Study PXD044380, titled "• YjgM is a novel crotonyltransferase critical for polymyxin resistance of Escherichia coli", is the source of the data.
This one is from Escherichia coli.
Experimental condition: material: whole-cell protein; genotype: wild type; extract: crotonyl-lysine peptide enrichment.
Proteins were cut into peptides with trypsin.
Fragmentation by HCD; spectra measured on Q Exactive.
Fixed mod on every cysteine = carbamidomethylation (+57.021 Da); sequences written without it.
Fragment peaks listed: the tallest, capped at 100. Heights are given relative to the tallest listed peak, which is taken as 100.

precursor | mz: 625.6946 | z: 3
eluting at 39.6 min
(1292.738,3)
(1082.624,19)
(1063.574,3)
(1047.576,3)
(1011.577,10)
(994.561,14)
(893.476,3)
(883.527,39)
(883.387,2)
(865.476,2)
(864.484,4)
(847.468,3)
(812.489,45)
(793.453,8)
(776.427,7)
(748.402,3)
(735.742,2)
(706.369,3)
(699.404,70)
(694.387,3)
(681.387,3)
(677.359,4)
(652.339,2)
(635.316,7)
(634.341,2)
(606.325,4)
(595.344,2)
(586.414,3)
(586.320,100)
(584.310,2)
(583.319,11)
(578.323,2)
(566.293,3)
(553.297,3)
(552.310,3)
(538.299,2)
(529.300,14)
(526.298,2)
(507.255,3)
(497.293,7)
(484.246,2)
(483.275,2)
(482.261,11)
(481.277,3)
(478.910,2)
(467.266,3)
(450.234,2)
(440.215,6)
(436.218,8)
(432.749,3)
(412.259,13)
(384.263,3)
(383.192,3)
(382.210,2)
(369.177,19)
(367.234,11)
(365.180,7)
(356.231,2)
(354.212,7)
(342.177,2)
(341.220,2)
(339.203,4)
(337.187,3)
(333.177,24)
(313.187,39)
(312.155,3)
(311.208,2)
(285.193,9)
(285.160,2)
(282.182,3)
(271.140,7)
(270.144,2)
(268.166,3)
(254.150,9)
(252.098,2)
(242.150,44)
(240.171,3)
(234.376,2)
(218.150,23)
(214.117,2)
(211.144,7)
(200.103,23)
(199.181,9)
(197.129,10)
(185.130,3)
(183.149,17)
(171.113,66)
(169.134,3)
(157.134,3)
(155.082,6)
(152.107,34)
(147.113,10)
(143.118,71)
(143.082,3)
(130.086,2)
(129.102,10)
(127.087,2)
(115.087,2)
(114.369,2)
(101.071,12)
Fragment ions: 101.071 Imm-Q | 115.087 int(AA-CO) | 127.087 int(GP-CO) | 129.102 y1-H2O | 130.086 y1-NH3 | 143.082 int(AA) | 143.118 a2 | 147.113 y1 | 155.082 int(GP) | 157.134 int(IA-CO) | 171.113 b2 | 183.149 int(PI-CO) | 185.130 int(IA) | 200.103 int(AQ) | 211.144 int(PI) | 214.117 int(VN) | 218.150 y2 | 242.150 b3 | 254.150 int(GK[Crotonyl]) | 268.166 int(GPI) | 271.140 int(VNG) | 282.182 int(PIA) | 285.193 a4 | 312.155 int(K[Crotonyl]D) | 313.187 b4 | 333.177 y3 | 339.203 int(GPIA) | 341.220 int(VAAV) | 342.177 int(AVNG) | 367.234 int(IGK[Crotonyl]) | 369.177 int(GK[Crotonyl]D) | 382.210 int(NGPI) | 383.192 int(K[Crotonyl]DA) | 384.263 a5 | 412.259 b5 | 440.215 int(GK[Crotonyl]DA) | 481.277 int(PIAQA) | 482.261 int(IGK[Crotonyl]D) | 497.293 y9-H2O^2 | 526.298 b6 | 529.300 y4 | 566.293 b7-NH3 | 583.319 b7 | 586.320 y5 | 681.387 y6-H2O | 699.404 y6 | 776.427 b9-NH3 | 793.453 b9 | 812.489 y7 | 847.468 b10-NH3 | 883.527 y8 | 994.561 y9-NH3 | 1011.577 y9 | 1082.624 y10
ID: AVAAVNGPIAQALIGK[Crotonyl]DAK 99%
Mods: crotonylation on K16; Error: -0.3 ppm; Intensity explained: 82%; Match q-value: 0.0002; Measured neutral mass: 1874.062 Da